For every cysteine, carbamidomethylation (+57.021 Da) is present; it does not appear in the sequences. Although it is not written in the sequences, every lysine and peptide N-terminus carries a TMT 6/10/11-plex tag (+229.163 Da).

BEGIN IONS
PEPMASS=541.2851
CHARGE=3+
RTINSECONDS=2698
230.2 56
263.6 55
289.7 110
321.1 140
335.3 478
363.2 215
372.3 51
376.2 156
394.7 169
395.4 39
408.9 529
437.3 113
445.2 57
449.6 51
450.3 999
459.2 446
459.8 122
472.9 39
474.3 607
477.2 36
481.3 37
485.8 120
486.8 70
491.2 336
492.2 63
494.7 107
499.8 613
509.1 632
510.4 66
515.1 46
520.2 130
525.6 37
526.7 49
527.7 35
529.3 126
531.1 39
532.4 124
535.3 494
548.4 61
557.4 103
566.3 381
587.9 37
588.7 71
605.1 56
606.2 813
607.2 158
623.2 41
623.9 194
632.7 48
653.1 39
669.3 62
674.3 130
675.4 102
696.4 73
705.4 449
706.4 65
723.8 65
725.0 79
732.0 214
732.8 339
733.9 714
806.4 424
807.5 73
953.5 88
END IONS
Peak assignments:
376.2 → y1 +K
491.2 → y2 +D
606.2 → y3 +D
705.4 → y4 +V
806.4 → y5 +T
953.5 → y6 +F
477.2 → y6^2
372.3 → b2 +AA
669.3 → b4 +HC
335.3 → b4^2
408.9 → b5^2 +F
459.2 → b6^2 +T
566.3 → b8^2 +VD
623.9 → b9^2 +D
394.7 → y5-H2O^2
450.3 → b6-H2O^2
499.8 → b7-H2O^2
481.3 → a3
509.1 → b7^2 or b3
557.4 → y7^2 or b8-H2O^2
535.3 → parent-H2O^3
492.2 → y2 13C
607.2 → y3 13C
706.4 → y4 13C
807.5 → y5 13C
Potential peptides: {"AAHCFTVDDK": "confident"}
PTMs: only the fixed ones
Calculated mass: 1620.8336 Da
Precursor mass error: -0.1 ppm
Intensity explained: 63%
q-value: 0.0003
From protein: Complement factor B (CFB, P00751)
Position in protein: 524-533
Species: Homo sapiens
Specificity: one end was not made by the enzyme

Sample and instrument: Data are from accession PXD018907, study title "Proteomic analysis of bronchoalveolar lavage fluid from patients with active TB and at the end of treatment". The specimen is from Homo sapiens. Sample conditions: material: bronchoalveolar lavage fluid supernatant; mixed groups: active TB pretreatment and end of treatment in one TMT set; extract: albumin and IgG depleted, C18 StageTip fractionated peptides; fraction: fraction 3. Proteins were subjected to digestion with trypsin. Instrument: Orbitrap Fusion Lumos; fragmentation: CID. Fragment m/z values are accurate only to about 0.5.